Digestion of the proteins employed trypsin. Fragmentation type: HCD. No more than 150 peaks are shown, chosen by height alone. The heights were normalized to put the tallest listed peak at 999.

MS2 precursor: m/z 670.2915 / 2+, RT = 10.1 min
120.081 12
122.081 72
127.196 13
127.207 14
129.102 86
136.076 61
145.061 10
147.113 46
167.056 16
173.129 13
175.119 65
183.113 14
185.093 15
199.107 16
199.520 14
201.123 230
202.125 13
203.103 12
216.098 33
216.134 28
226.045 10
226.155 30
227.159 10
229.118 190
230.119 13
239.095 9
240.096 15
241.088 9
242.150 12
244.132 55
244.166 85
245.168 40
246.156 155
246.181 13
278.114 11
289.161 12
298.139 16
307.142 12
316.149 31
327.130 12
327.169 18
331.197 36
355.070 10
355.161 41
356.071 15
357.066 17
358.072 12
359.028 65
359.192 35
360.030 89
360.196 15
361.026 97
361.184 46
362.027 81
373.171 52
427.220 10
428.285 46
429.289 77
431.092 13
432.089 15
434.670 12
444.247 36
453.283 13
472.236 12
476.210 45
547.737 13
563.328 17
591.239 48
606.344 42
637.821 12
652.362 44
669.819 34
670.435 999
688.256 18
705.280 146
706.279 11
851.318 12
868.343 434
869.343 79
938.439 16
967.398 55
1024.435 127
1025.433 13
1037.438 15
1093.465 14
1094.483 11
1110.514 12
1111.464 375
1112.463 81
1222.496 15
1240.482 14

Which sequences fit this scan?
1. VESGVYNDDDAR - almost certain

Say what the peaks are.
immonium Y: 136.076
int SG: 145.061
y1: 175.119
a2: 201.123
a2+i: 202.125
b2: 229.118
b2+i: 230.119
y2: 246.156
int YN: 278.114
b3-18: 298.139
b3: 316.149
b4-18: 355.161
y3: 361.184
b4: 373.171
y7(2+): 434.670
a5: 444.247
b5: 472.236
y4: 476.210
y5: 591.239
y6-17: 688.256
y6: 705.280
y6+i: 706.279
y7-17: 851.318
y7: 868.343
y7+i: 869.343
y9: 1024.435
y9+i: 1025.433
y10-18: 1093.465
y10: 1111.464
y10+i: 1112.463
y11-18: 1222.496